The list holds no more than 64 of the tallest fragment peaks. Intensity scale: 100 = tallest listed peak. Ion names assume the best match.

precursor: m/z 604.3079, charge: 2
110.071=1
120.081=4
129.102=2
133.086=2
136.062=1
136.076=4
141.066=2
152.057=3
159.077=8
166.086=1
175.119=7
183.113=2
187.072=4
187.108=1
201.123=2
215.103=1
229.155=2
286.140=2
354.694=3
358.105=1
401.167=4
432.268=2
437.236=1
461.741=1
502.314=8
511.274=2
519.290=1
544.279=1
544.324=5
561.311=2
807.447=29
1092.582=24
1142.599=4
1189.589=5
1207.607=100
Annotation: 175.119 = y1 +R | 432.268 = y3 +TR | 561.311 = y4 +E | 354.694 = y5^2 +F | 807.447 = y6 +V | 461.741 = y7^2 +D | 511.274 = y8^2 +V | 1092.582 = y9 +A | 187.072 = b2 +DA | 286.140 = b3 +V | 401.167 = b4 +D | 544.279 = y4-NH3 | 159.077 = a2 | 1207.607 = prec | 120.081 = immonium F
Candidate peptides: {"DAVDVFETRR": "very strong, 99%"}
Mods: none; Calculated mass: 1206.5993 Da; Share of listed intensity explained: 79%; Cleavages seen: 8 of 9; Measured neutral mass: 1206.601 Da; Residues whose order the peaks leave open: T8-R9

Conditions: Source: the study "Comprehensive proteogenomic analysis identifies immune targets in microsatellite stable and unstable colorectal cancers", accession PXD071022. organism=Homo sapiens. Conditions of this sample: material: primary tumor tissue (colon); clinical group: colorectal adenocarcinoma; extract: HLA class I peptides (W6/32 immunoprecipitation). No digest: the peptides were measured without adding a protease. MS used: Orbitrap Ascend.